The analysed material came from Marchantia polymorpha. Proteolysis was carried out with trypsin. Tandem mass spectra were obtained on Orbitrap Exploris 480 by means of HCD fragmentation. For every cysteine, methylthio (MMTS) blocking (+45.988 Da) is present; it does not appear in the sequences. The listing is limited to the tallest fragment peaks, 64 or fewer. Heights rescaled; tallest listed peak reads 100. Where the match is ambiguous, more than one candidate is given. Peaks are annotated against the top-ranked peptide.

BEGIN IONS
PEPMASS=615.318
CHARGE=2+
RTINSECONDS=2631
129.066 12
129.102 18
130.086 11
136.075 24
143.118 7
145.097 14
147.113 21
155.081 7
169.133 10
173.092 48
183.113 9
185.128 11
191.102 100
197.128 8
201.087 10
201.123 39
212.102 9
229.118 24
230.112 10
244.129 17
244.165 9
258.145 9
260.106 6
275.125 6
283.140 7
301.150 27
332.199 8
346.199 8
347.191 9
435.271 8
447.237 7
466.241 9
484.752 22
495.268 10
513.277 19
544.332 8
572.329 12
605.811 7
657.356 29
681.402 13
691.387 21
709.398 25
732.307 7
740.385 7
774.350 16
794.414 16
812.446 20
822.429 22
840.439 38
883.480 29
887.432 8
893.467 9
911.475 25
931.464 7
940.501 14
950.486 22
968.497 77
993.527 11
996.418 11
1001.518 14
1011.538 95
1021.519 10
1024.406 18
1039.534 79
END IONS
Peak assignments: internal AG = 129.066 | internal PV-CO = 169.133 | y2-H2O = 173.092 | y2 = 191.102 | internal PV = 197.128 | a2 = 201.123 | internal GAT-H2O = 212.102 | b2 = 229.118 | internal GAT = 230.112 | y3-H2O = 244.129 | internal MAG = 260.106 | y4-H2O = 301.150 | b6-H2O++ = 346.199 | b8-H2O++ = 447.237 | b9++ = 484.752 | b4-H2O = 495.268 | b4 = 513.277 | a6 = 681.402 | b6-H2O = 691.387 | b6 = 709.398 | a7 = 812.446 | b7-H2O = 822.429 | b7 = 840.439 | a8 = 883.480 | b8-H2O = 893.467 | b8 = 911.475 | a9 = 940.501 | b9-H2O = 950.486 | b9 = 968.497 | y10 = 1001.518 | a10 = 1011.538 | b10-H2O = 1021.519 | b10 = 1039.534
Sequence: EVQRPVMAGATA [near certain, 99%]
Modified residues: none; Calculated monoisotopic mass: 1228.6234 Da; Explained intensity: 72%; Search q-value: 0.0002; Source protein: carbonic anhydrase (AXG93_1865s1160, A0A176WG83); Species: Marchantia polymorpha; Precursor neutral mass: 1228.621 Da; Cleavage: one end was not made by the enzyme; Residues whose order the peaks leave open: E1-V2, Q3-R4, P5-V6, T11-A12